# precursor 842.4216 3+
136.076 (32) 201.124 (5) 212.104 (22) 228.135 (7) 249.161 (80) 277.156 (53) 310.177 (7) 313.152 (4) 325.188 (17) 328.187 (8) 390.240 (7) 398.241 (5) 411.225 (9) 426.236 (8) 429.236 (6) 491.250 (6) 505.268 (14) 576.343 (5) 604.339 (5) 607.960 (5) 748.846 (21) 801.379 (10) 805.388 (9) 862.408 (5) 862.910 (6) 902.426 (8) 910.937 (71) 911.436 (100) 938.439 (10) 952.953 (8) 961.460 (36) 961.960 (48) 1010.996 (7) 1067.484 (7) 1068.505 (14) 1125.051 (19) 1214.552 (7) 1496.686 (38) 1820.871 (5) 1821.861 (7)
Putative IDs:
- YILN(+0.98)VTPNLPNAFEHGGEFTYK (very strong)
Precursor error: +6.1 ppm
Backbone bonds with an ion: 14 of 21
Species: Homo sapiens
Precursor neutral mass: 2524.243 Da
Order taken from the database: Y1-I2, P10-A12, G16-F19, Y21-K22
Fragment ions:
Imm-Y 136.076
int(VT) 201.124
int(PN) 212.104
int(NL) 228.135
a2 249.161
b2 277.156
y2 310.177
int(TPN) 313.152
int(PNL) 325.188
int(LN(+0.98)V) 328.187
b3 390.240
y3 411.225
int(TPNL) 426.236
int(LN(+0.98)VT) 429.236
b4 505.268
a5 576.343
b5 604.339
y13++ 748.846
y7 801.379
y14++ 805.388
y15++ 862.408
y15++ isotope 862.910
y16-NH3++ 902.426
y16++ 910.937
y16++ isotope 911.436
y8 938.439
y17-NH3++ 952.953
y17++ 961.460
y17++ isotope 961.960
y18++ 1010.996
y9 1067.484
y19++ 1068.505
y20++ 1125.051
y10 1214.552
y13 1496.686
y16 1820.871
y16 isotope 1821.861

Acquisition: Origin (species): Homo sapiens. Digestion of the proteins employed trypsin. Precursor fragmentation: HCD.